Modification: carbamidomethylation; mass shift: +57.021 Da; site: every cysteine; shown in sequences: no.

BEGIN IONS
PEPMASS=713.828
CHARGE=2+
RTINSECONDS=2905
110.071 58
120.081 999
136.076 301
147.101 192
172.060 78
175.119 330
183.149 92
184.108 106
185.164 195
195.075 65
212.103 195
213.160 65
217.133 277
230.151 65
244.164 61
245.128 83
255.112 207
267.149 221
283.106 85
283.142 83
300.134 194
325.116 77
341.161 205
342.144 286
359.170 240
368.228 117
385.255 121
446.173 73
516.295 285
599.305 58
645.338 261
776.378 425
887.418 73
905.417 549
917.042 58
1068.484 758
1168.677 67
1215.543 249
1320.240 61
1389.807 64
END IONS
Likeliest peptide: NPFYEMEMPIR [confident]
Modifications: none | Elemental formula: C64H95N15O18S2 | Theoretical neutral mass: 1425.6421 Da | Explained intensity: 73% | Bond coverage: 8 of 10 | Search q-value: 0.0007 | Observed mass: 1425.641 Da
Fragment assignments:
y1	175.12
y3	385.26
y4	516.30
y5	645.34
y6	776.38
y7	905.42
y8	1068.48
y9	1215.54
b2	212.10
b3	359.17
y3-NH3	368.23
b2-NH3	195.08
b3-H2O	341.16
b3-NH3	342.14
a2	184.11
int(PF-CO)	217.13
int(PF)	245.13
F immonium	120.08
Y immonium	136.08

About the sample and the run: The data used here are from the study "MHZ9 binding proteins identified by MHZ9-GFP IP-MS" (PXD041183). Species: Oryza sativa. Sample conditions: material: etiolated seedlings; treatment: ethylene; dose: 10 μL/L; time: 8 h ethylene, 2-day-old seedlings; extract: GFP-Trap immunoprecipitation. Proteins were digested with trypsin. Instrument: Q Exactive.